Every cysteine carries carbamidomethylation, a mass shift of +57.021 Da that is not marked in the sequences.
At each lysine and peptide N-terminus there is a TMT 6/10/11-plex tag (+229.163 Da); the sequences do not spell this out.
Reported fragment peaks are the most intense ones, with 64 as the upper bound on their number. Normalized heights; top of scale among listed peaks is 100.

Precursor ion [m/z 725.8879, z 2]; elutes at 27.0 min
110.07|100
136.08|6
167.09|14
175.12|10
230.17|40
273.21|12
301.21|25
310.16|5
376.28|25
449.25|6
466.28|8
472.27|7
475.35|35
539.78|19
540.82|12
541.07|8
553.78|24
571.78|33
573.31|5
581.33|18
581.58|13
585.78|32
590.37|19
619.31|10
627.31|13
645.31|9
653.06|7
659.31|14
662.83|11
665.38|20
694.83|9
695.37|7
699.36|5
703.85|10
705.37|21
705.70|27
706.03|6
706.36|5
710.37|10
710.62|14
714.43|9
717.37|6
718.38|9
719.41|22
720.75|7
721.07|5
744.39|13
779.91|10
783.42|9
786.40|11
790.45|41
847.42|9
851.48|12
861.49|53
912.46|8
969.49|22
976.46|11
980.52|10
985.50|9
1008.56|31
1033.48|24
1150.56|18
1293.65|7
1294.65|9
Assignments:
230.17 intact tag
301.21 b(1)
665.38 y(7)
1150.56 y(11)
273.21 a(1)
786.40 b(5)
175.12 y(1)
985.50 b(8)
466.28 y(4)
717.37 parent-NH3 2+
449.25 y(4)-NH3
Sequence: APSWDAGAPPPR, probability 90%
Precursor mass error: +3.1 ppm; Intensity explained: 16%; Backbone bonds with an ion: 4 of 11; Order taken from the database: P2-D5, A6-A8
Probably mixed in: GNAM(ox)VEEGHFAAEDVK (3+, m/z 726.70): y(1) 376.28, b(3) 472.27, y(2) 475.35, y(3) 590.37, b(4) 619.31, b(5) 718.38, y(4) 719.41, y(5) 790.45, b(6) 847.42, y(6) 861.49, b(7) 976.46, y(7) 1008.56, b(8) 1033.48

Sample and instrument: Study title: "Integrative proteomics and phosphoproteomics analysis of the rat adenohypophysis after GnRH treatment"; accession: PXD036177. Origin (species): Rattus norvegicus. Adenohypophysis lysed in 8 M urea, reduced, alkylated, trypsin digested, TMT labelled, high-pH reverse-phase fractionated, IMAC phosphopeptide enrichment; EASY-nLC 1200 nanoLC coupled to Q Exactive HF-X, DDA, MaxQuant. Digested with trypsin. How were the ions fragmented? By HCD.